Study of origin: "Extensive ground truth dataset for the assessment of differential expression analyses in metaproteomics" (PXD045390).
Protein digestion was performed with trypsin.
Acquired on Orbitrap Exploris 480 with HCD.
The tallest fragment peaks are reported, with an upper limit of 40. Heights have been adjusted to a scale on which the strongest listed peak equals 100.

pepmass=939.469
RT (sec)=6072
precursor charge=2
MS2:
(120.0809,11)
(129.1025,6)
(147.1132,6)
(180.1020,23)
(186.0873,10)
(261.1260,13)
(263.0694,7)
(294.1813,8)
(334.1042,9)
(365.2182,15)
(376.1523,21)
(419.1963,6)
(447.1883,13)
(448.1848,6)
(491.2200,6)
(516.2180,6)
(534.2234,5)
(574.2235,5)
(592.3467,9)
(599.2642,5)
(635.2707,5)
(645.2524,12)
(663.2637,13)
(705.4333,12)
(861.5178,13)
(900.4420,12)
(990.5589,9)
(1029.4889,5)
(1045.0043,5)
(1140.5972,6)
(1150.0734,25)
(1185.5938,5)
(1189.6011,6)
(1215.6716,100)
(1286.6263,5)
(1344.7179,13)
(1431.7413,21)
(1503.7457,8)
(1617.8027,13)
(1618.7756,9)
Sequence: LM[Oxidation]DASEPQEGVINIAFK
Estimated confidence: 99%
PTMs: oxidation on M2
Monoisotopic mass: 1876.9241 Da
Share of listed intensity explained: 72%
Annotation:
147.1132 → y1 +K
294.1813 → y2 +F
365.2182 → y3 +A
592.3467 → y5 +NI
705.4333 → y6 +I
861.5178 → y8 +GV
990.5589 → y9 +E
1215.6716 → y11 +PQ
1344.7179 → y12 +E
1431.7413 → y13 +S
1617.8027 → y15 +DA
261.1260 → b2 +LM[Oxidation]
376.1523 → b3 +D
447.1883 → b4 +A
534.2234 → b5 +S
663.2637 → b6 +E
129.1025 → y1-H2O
516.2180 → b5-H2O
599.2642 → b6-CH4SO
645.2524 → b6-H2O
419.1963 → a4
635.2707 → a6
263.0694 → M[Oxidation]D internal
334.1042 → M[Oxidation]DA internal
120.0809 → immonium F